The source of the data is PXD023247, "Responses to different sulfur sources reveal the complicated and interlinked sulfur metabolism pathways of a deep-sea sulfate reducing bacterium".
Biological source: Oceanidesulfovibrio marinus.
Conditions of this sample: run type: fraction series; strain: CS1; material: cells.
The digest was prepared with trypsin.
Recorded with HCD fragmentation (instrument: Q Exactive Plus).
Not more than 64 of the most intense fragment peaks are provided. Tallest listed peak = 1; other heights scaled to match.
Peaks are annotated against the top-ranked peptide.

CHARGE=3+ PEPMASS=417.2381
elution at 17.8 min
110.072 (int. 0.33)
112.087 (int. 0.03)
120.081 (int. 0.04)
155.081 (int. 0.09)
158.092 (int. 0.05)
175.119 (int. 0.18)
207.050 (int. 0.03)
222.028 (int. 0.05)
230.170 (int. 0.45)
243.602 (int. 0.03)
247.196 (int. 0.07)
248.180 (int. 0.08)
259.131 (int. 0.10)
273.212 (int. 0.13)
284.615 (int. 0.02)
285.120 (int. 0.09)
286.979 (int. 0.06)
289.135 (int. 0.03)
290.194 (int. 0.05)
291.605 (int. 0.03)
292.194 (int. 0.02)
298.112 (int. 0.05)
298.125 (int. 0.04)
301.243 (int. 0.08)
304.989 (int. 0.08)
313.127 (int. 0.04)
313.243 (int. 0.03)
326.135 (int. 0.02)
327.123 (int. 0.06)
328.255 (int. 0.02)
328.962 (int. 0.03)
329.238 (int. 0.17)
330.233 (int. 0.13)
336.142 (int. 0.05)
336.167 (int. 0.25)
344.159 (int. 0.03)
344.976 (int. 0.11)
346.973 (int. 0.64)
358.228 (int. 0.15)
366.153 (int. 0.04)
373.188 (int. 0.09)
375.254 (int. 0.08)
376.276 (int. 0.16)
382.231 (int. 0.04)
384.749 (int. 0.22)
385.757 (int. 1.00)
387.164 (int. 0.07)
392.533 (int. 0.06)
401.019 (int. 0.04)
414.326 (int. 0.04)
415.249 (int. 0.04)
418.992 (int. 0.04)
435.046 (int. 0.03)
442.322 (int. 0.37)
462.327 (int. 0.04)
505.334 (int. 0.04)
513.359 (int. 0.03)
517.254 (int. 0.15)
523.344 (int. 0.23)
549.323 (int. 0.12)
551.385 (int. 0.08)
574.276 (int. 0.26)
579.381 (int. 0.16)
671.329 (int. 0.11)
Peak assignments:
- 230.170: tag ion
- 442.322: b2
- 110.072: imm. H
- 574.276: y5
- 336.167: y6++
- 175.119: y1
- 329.238: b1
- 579.381: b3
- 517.254: y4
- 358.228: b5-H2O++
- 671.329: y6
- 259.131: y4++
- 551.385: a3
- 301.243: a1
- 158.092: y1-NH3
- 290.194: b3++
- 414.326: a2
- 112.087: imm. R-NH3
Assignment: [+229.1629]-VLHPGPMNR
Probability: 98%
Modified residues: a TMT 6/10/11-plex tag on the N-terminus
Precursor error: -3.1 ppm
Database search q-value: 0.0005
From protein: Aspartate carbamoyltransferase (pyrB, A0ABX6NJ78)
Position in protein: 266-274
Organism: Oceanidesulfovibrio marinus
Residues the ladder does not order: P6-N8